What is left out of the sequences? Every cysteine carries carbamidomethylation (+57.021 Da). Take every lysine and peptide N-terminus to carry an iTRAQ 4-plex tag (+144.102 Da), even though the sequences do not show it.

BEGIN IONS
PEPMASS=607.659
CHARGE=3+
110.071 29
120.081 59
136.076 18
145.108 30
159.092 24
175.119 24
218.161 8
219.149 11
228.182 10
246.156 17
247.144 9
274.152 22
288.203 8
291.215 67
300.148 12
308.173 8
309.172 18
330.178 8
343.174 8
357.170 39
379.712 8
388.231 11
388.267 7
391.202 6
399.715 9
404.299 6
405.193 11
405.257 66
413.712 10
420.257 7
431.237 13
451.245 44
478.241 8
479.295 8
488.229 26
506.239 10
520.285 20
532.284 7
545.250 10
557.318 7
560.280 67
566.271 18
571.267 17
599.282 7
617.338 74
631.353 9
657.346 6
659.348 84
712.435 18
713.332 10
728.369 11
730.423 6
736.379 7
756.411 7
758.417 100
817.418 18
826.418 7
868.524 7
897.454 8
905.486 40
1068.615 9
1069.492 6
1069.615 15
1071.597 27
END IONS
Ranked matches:
- TGQEVVFVAEPDNK (confidence 99%)
Formula: C75[13C]6H129N19[15N]2O26
Bonds covered: 11 of 13
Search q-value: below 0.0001
Protein match: Dolichyl-diphosphooligosaccharide--protein glycosyltransferase subunit 2 (Rpn2, Q9DBG6)
Position in protein: 443-456
Stretches of unproven order: G2-Q3, A9-E10
Annotation: 758.417 b6, 659.348 b5, 617.338 y4, 291.215 y1, 560.280 b4, 405.257 y2, 120.081 imm F, 905.486 b7, 145.108 intact tag, 520.285 y3, 309.172 y4^2, 817.418 y6, 246.156 b1, 431.237 b3, 728.369 y5-H2O, 219.149 internal VF-CO, 388.231 y2-NH3, 631.353 y10^2, 247.144 internal VF, 218.161 a1, 532.284 y8^2, 730.423 a6

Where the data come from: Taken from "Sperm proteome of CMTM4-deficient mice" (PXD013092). This sample is of Mus musculus origin. Experimental condition: material: sperm; itraq mix: Cmtm4 knockout and wild type. Protease for the digest: trypsin. Measurements were performed with Q Exactive as the instrument.